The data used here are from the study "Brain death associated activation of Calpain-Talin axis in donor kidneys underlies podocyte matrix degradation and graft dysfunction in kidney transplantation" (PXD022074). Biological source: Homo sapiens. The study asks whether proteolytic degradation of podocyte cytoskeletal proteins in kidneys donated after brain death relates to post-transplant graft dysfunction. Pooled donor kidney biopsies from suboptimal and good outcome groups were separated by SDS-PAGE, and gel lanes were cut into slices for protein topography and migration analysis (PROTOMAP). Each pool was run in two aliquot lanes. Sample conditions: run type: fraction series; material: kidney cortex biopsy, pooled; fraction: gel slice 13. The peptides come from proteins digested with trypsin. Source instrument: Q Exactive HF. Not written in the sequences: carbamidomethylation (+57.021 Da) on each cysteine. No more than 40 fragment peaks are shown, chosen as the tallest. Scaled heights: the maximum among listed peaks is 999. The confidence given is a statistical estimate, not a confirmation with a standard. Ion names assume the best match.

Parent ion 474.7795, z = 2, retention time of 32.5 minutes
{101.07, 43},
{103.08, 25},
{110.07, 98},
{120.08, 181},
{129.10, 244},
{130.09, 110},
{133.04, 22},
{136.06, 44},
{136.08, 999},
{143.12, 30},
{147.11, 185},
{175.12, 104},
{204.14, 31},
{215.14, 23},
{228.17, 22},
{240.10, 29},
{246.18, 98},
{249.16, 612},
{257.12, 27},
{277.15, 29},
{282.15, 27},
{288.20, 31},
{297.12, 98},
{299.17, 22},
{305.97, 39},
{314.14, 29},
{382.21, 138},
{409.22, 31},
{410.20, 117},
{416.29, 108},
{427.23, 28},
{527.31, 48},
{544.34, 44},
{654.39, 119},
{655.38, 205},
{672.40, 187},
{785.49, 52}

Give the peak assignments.
147.11: y1, 246.18: y2, 416.29: y4, 544.34: y5, 672.40: y6, 785.49: y7, 277.15: b2, 129.10: y1-18, 130.09: y1-17, 228.17: y2-18, 527.31: y5-17, 655.38: y6-17, 249.16: a2, 257.12: internal-QQ, 299.17: internal-QGL, 314.14: internal-QQG, 427.23: internal-IQQG, 101.07: imm Q, 136.08: imm Y

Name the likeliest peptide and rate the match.
1) YIQQGLVK	0.99

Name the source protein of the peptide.
Rab-3A-interacting protein (RAB3IP, Q96QF0), residues 439 to 446.

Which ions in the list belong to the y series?
y1, y2, y4, y5, y6 and y7.